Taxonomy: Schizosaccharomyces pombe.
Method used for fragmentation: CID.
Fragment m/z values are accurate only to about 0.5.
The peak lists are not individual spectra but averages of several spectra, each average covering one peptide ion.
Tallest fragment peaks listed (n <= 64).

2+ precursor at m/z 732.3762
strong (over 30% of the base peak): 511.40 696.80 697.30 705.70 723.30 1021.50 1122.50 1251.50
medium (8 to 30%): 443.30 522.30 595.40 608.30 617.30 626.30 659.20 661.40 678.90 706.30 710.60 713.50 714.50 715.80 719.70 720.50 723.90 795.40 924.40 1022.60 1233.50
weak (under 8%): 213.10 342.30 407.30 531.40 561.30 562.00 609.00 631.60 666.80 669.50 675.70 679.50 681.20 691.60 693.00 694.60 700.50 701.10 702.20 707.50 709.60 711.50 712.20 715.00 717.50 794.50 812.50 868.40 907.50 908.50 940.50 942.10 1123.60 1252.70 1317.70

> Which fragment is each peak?
213.10 b2; 342.30 b3; 407.30 y3; 443.30 b4; 511.40 y8^2; 522.30 y4 or b5-18; 562.00 y9^2; 617.30 y5-18 or y10-18^2; 626.30 y10^2; 723.30 precursor-18^2; 795.40 y6; 907.50 y7-17; 908.50 y7-17 13C; 924.40 y7; 1021.50 y8; 1022.60 y8 13C; 1122.50 y9; 1123.60 y9 13C; 1233.50 y10-18; 1251.50 y10; 1252.70 y10 13C; 1317.70 b11

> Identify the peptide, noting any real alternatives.
LVETPEC(+57.02)LDLFK (secure)

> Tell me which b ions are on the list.
b2, b3, b4 and b11.